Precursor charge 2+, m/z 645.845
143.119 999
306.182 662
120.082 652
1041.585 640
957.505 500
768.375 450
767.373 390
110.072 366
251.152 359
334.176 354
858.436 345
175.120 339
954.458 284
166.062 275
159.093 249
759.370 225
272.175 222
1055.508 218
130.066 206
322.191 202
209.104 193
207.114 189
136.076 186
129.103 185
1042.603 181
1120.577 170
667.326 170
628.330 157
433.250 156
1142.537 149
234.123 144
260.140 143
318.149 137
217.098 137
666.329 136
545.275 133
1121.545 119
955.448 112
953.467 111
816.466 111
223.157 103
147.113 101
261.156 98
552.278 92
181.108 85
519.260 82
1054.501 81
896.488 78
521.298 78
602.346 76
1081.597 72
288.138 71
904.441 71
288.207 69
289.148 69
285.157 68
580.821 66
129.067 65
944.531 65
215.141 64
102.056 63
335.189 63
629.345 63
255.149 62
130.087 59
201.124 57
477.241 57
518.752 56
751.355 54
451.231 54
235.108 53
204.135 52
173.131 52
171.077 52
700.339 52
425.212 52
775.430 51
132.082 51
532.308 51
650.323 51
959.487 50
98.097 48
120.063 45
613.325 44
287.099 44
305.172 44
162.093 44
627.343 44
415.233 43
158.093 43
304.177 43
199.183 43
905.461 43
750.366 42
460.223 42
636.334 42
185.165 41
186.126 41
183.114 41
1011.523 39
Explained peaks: imm E at 102.056, imm Y at 136.076, a1 at 143.119, y1-NH3 at 158.093, y1 at 175.120, y2-NH3 at 255.149, y2 at 272.175, a2 at 306.182, b2 at 334.176, b3-H2O at 415.233, b3 at 433.250, int. YVVD at 477.241, b4 at 532.308, y5 at 545.275, y10-NH3++ at 552.278, b5-H2O at 629.345, y7 at 759.370, y8 at 858.436, y9 at 957.505, y10 at 1120.577
Sequences that fit:
- (cam)-IYVVDVGSEPR [80%]

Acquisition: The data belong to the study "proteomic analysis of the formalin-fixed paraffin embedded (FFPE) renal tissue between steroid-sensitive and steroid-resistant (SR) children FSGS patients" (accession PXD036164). The sample was taken from Homo sapiens. Sample conditions: material: kidney biopsy, formalin-fixed paraffin-embedded; clinical group: focal segmental glomerulosclerosis (children). Proteolysis was carried out with trypsin. The instrument in this experiment was Q Exactive HF; ions were fragmented by HCD.